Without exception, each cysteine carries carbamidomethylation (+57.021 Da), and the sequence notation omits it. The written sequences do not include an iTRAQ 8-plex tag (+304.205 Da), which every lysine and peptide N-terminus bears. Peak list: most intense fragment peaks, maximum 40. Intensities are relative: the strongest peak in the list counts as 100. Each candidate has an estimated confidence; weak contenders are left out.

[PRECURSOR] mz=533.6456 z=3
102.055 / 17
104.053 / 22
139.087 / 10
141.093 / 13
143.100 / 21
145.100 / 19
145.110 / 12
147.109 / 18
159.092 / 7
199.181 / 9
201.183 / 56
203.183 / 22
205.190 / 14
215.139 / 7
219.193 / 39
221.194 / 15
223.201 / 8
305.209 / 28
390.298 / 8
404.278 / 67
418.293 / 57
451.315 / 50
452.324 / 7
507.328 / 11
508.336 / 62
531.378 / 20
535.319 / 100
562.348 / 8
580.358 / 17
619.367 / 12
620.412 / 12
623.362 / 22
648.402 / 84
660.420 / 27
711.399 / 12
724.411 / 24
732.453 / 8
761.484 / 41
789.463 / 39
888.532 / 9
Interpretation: ILEEVMEK, 0.99
Mods: only the fixed ones
Precursor error: -3.8 ppm
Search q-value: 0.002
Protein: Endoplasmic reticulum junction formation protein lunapark (LNPK, Q9C0E8)
Residues: 119-126
Taxon: Homo sapiens
Precursor neutral mass: 1597.915 Da
Residues whose order the peaks leave open: none
Ion assignments:
102.055 → immonium E
104.053 → immonium M
305.209 → whole tag
390.298 → a1
418.293 → b1
451.315 → y1
531.378 → b2
562.348 → y2-H2O
580.358 → y2
660.420 → b3
711.399 → y3
789.463 → b4
888.532 → b5
Likely co-fragmented peptide: VMILITDGK (3+), giving y2 508.336, b2 535.319, y3 623.362, b3 648.402, y4 724.411, b4 761.484

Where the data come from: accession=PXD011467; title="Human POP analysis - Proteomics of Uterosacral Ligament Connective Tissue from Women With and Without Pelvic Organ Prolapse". Species of origin: Homo sapiens. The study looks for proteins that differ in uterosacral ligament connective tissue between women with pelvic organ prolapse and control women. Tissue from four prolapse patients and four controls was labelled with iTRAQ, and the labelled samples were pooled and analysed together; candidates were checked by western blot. Sample conditions: material: uterosacral ligament connective tissue. enzyme=trypsin. Source instrument: Q Exactive.